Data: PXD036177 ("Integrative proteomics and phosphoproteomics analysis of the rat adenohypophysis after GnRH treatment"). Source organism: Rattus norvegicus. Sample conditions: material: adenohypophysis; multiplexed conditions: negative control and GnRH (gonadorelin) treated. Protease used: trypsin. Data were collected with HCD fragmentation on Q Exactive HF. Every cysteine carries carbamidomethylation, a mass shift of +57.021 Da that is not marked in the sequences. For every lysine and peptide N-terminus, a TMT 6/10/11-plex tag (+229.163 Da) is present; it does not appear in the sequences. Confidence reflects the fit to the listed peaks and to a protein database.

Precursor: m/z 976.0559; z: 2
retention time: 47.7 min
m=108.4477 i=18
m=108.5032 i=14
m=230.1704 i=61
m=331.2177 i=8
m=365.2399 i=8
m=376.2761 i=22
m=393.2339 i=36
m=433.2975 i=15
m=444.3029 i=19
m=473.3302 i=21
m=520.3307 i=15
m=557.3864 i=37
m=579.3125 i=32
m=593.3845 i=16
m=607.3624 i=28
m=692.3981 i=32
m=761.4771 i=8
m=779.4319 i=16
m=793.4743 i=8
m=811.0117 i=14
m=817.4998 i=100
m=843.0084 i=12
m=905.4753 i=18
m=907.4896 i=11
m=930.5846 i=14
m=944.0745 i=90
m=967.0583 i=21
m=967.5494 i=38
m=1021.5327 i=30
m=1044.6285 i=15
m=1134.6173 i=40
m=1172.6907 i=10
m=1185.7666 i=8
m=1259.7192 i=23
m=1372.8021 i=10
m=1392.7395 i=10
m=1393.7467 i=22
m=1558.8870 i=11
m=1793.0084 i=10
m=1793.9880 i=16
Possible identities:
  YWLSQNLPISSGK, probability 99%
Monoisotopic mass: 1950.0980 Da; Precursor error: -0.4 ppm; Intensity explained: 63%; Cleavages seen: 11 of 12; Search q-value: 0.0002; Residues the ladder does not order: P8-I9
Marked peaks:
230.1704: intact tag
365.2399: a(1)
376.2761: y(1)
393.2339: b(1)
433.2975: y(2)
520.3307: y(3)
579.3125: b(2)
607.3624: y(4)
692.3981: b(3)
779.4319: b(4)
817.4998: y(6)
907.4896: b(5)
930.5846: y(7)
967.0583: parent-H2O++
967.5494: parent-NH3++
1021.5327: b(6)
1044.6285: y(8)
1134.6173: b(7)
1172.6907: y(9)
1259.7192: y(10)
1372.8021: y(11)
1558.8870: y(12)